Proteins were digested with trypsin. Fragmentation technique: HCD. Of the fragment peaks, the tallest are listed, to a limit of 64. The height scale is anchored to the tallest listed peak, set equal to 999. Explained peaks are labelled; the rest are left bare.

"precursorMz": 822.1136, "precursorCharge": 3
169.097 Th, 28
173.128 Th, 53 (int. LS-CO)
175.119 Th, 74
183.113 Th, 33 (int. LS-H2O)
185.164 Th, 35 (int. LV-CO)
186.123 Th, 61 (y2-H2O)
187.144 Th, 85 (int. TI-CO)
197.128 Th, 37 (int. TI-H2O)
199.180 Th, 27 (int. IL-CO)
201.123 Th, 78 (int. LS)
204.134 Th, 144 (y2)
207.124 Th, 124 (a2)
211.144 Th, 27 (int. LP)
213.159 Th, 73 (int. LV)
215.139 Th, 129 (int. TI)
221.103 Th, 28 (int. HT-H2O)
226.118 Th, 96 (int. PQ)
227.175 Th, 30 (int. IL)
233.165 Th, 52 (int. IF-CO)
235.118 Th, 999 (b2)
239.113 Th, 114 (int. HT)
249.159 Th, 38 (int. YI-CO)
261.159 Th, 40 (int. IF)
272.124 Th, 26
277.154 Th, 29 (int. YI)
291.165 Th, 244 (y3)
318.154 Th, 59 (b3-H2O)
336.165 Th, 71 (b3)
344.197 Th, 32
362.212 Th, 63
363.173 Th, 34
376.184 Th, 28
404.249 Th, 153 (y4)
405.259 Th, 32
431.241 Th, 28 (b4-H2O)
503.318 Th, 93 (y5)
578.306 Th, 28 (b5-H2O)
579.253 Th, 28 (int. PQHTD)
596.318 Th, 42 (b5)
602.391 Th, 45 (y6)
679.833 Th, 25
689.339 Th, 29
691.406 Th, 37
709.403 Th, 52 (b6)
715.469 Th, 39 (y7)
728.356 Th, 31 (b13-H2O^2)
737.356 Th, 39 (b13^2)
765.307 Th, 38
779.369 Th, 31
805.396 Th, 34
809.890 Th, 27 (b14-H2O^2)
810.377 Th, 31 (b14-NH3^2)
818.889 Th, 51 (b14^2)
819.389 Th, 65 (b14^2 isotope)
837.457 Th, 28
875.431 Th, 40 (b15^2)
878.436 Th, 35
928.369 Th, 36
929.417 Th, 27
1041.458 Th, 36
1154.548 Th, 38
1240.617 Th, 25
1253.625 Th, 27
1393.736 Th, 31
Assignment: PHTIFLPQHTDADYILVVLSGK
Estimated confidence: secure, 99%
Molecular formula: C115H178N28O32; Matched intensity: 82%; Backbone bonds with an ion: 12 of 21; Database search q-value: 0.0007; Order taken from the database: P1-H2, I4-F5, P7-D13, G21-K22